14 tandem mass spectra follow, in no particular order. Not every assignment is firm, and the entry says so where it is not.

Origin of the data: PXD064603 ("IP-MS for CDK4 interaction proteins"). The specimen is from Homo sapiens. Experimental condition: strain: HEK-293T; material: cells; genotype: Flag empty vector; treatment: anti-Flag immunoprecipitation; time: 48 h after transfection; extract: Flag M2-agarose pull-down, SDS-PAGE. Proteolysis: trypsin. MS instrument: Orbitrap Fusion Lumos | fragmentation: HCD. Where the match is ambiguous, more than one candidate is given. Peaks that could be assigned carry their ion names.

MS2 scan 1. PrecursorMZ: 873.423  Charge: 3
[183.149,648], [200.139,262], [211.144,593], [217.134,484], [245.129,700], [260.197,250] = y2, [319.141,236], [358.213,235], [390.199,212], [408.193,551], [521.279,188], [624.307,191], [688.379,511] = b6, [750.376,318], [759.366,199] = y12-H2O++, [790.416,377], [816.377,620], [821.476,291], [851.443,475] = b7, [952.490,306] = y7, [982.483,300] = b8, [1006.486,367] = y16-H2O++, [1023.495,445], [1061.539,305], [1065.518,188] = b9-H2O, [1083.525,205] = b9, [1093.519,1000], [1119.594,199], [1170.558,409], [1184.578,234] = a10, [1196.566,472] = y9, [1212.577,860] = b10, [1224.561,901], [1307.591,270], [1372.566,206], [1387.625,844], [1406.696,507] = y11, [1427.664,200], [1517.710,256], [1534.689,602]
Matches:
- RGFEVVYMTEPIDEYC[Propionamide]VQQLK (prob. 0.35)
Precursor neutral mass: 2617.247 Da

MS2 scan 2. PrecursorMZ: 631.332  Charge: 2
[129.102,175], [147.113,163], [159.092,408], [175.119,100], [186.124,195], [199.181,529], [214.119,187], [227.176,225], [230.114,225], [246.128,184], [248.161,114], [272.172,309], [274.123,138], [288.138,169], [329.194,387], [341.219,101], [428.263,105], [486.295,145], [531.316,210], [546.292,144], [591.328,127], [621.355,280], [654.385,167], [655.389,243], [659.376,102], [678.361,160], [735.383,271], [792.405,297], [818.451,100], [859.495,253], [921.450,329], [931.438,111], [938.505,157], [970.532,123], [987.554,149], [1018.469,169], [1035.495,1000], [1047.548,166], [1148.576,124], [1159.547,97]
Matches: none found
Precursor neutral mass: 1260.649 Da

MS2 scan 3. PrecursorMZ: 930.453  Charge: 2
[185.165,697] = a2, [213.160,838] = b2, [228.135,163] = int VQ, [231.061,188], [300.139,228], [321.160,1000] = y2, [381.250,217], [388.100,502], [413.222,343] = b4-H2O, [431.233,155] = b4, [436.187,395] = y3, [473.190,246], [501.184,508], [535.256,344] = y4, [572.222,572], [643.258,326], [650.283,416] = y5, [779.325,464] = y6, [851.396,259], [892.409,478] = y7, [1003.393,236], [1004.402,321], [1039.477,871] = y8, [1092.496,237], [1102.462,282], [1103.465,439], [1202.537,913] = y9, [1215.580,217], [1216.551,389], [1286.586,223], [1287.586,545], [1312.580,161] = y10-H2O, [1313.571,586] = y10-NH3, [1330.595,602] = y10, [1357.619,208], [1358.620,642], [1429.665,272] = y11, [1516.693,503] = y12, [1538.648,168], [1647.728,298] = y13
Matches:
- VLMSVQYFLEDVDC[Propionamide]K (prob. 0.75)
Precursor neutral mass: 1858.891 Da

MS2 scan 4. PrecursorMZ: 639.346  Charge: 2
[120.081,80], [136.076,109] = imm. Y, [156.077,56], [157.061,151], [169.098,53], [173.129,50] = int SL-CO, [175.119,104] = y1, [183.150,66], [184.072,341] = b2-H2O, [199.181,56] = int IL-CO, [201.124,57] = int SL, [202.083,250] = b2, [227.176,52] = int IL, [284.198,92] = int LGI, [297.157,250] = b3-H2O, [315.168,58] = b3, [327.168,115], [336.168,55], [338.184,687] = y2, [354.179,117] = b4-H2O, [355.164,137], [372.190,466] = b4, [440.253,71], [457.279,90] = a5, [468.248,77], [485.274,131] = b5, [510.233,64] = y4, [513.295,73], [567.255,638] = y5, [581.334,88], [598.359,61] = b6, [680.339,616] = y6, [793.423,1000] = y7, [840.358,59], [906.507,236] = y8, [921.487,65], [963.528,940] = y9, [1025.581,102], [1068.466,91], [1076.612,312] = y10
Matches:
- [Carbamidomethyl]-GSLGILLGGDYR (prob. 0.55)
Precursor neutral mass: 1276.677 Da

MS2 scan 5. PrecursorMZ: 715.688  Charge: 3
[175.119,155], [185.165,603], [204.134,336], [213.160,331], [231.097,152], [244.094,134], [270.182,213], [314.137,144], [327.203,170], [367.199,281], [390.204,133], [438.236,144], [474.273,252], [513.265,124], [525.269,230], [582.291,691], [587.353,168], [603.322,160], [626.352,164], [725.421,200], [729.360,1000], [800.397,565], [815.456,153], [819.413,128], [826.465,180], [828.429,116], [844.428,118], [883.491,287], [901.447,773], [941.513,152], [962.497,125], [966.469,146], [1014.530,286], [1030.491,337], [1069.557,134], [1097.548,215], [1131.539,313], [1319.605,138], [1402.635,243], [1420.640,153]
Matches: no peptide assigned
Precursor neutral mass: 2144.042 Da

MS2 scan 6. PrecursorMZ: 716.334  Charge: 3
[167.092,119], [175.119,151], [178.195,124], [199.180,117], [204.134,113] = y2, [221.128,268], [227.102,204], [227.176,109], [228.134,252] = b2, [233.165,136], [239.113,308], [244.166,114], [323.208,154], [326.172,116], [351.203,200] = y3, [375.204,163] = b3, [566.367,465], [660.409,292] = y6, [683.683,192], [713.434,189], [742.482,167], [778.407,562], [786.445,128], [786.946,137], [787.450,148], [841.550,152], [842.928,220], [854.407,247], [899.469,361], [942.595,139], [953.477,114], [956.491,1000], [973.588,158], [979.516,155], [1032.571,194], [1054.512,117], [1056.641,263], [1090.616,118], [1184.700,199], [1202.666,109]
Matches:
- VQFMYGEDPSN[Deamidated]AM[Oxidation]PVIFGK (prob. 0.50)
- VQFM[Oxidation]YGEDPSN[Deamidated]AMPVIFGK (prob. 0.15)
Same sequence; the site is what is uncertain.
Precursor neutral mass: 2145.980 Da

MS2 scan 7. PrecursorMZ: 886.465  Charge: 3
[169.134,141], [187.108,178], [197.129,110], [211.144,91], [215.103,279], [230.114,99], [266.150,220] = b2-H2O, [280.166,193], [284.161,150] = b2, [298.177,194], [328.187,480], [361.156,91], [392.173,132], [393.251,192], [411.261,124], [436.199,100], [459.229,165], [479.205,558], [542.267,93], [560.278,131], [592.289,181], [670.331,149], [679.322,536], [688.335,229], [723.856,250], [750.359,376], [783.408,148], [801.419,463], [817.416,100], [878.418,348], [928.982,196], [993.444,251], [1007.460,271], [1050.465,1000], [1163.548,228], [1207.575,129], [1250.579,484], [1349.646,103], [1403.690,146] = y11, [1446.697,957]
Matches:
- K[Carboxymethyl]PLKLDETDRFLMTLFFENNK (prob. 0.35)
Precursor neutral mass: 2656.373 Da

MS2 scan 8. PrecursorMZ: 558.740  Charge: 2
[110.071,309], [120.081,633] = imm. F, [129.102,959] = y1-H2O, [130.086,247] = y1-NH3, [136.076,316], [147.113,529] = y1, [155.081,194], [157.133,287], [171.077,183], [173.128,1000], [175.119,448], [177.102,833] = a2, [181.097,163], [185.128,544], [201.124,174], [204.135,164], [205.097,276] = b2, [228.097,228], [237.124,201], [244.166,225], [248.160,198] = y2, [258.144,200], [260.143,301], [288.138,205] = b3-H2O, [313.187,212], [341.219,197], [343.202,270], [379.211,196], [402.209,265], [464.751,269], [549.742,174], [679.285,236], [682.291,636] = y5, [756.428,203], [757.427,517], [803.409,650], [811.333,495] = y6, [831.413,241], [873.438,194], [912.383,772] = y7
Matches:
- GFTEC[Propionamide]EMTK (prob. 0.70)
Precursor neutral mass: 1115.465 Da

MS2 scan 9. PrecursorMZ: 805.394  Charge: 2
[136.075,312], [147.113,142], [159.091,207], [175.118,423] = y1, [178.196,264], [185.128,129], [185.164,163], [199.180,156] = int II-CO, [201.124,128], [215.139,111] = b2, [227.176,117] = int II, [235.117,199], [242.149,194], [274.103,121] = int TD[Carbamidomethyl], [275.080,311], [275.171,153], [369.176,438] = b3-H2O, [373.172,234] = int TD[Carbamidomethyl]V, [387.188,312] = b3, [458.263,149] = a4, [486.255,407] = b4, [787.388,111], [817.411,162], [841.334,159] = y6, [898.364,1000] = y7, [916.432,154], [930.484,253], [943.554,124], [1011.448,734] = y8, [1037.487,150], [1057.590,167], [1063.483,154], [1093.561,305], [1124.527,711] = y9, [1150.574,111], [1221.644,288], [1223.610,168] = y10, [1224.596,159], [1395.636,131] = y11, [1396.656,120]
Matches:
- ITD[Carbamidomethyl]VIIGFQAC[Carbamidomethyl]C[Carbamidomethyl]R (prob. 0.90)
Modifications: carbamidomethylation on D3, carbamidomethylation on C11 and carbamidomethylation on C12
Precursor neutral mass: 1608.773 Da

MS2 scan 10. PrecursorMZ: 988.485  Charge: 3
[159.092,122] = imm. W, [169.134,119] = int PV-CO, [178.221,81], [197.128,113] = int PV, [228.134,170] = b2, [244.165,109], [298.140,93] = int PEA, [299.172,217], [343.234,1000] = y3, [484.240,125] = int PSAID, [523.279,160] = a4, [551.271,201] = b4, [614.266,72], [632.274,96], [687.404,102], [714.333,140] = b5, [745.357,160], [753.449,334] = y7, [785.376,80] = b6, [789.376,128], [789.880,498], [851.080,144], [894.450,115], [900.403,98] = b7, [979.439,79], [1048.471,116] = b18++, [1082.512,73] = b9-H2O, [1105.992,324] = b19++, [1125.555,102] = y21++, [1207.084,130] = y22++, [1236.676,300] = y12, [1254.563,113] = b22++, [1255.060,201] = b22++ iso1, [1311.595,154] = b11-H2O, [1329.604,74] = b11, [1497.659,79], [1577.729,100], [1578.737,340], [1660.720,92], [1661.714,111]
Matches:
- INWHYADSLTQC[Propionamide]SHPSAIDPEAIPVK (prob. 0.35)
Precursor neutral mass: 2962.433 Da

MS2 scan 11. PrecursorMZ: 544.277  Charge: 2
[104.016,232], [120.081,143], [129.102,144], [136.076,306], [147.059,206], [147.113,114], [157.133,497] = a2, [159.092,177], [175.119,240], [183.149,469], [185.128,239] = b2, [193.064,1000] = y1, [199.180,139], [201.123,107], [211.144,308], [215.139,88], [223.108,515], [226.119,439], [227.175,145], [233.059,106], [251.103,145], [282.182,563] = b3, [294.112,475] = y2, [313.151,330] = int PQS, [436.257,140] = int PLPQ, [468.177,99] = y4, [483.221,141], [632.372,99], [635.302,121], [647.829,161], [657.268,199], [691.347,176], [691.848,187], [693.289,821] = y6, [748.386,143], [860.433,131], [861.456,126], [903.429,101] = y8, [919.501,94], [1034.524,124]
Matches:
- ALPLPQSSTC[Propionamide] (prob. 0.90)
Modifications: propionamide on C10
Precursor neutral mass: 1086.539 Da

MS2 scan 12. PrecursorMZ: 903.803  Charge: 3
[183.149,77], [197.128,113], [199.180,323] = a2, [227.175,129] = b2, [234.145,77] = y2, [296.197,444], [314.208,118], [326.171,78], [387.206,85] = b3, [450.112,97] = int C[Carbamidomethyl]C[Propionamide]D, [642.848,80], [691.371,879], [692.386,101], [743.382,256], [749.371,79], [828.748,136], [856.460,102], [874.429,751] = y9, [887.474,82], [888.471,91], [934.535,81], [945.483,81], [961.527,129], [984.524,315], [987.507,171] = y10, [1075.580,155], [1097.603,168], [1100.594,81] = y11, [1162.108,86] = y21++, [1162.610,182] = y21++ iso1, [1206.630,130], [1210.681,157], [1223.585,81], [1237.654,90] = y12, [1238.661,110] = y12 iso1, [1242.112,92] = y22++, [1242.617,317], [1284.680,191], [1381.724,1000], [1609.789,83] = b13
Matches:
- LIC[Carbamidomethyl]C[Propionamide]DILDVLDKHLIPAANTGESK (prob. 0.35)
Precursor neutral mass: 2708.387 Da

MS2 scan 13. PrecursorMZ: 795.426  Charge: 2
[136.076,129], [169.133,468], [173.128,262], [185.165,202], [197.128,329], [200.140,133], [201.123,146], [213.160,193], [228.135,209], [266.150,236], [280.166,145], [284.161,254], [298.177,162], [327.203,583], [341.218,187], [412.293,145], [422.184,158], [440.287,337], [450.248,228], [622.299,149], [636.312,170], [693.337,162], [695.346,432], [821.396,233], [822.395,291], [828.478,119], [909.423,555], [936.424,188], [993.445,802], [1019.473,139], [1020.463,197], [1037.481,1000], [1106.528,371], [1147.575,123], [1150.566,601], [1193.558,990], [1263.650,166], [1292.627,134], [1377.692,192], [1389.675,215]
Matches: no confident match
Precursor neutral mass: 1588.837 Da

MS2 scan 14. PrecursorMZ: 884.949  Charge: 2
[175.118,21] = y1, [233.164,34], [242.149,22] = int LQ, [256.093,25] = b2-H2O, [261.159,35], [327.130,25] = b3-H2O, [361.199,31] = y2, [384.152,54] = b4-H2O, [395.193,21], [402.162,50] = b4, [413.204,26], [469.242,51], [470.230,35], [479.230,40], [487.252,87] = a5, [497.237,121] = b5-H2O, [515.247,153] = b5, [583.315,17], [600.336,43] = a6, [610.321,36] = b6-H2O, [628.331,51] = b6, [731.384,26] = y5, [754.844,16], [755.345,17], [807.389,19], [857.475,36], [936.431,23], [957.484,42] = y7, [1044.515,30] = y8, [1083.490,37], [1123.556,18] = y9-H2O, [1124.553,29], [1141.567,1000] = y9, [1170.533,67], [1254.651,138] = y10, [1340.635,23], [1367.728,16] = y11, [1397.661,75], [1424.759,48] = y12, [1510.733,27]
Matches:
- E[Carbamidomethyl]SAGLIPSPELQEWR (prob. 0.50)
- [Carbamidomethyl]-ESAGLIPSPELQEWR (prob. 0.20)
Same sequence; the site is what is uncertain.
Precursor neutral mass: 1767.883 Da